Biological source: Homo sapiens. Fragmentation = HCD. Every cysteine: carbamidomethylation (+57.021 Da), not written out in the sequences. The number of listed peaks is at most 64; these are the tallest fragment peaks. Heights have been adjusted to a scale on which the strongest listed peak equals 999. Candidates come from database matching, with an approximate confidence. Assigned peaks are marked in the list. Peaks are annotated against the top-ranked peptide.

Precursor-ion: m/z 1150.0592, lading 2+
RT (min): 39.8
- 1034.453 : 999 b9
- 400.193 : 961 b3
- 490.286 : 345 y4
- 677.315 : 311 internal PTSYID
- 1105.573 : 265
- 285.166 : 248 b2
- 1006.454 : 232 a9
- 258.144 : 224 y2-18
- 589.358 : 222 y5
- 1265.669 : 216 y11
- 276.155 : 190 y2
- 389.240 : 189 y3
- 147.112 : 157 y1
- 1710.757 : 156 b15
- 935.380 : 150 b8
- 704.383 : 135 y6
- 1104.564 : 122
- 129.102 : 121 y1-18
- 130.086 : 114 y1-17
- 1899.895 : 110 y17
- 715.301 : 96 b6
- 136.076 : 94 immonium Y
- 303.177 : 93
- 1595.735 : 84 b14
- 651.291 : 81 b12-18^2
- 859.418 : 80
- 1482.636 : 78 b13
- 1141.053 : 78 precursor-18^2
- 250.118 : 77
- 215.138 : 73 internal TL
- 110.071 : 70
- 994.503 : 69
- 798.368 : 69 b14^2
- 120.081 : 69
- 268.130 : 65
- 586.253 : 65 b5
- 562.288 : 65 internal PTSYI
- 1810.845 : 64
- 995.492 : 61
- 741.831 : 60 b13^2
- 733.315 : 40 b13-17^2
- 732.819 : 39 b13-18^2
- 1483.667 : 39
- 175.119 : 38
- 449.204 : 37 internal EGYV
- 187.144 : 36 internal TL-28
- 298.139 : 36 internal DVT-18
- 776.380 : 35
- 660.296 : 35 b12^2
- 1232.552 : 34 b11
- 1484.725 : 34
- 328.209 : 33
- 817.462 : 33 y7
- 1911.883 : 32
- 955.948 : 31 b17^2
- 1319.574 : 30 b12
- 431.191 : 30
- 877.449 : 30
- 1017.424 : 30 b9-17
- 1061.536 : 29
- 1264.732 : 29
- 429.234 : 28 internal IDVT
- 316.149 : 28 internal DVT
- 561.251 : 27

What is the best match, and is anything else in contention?
RQN[Deamidated]GEEGYVPTSYIDVTLEK
Estimated probability: 0.98

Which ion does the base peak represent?
The ion observed at m/z 1034.453 is b9. It represents the first 9 residues (RQNGEEGYV), charge 1+.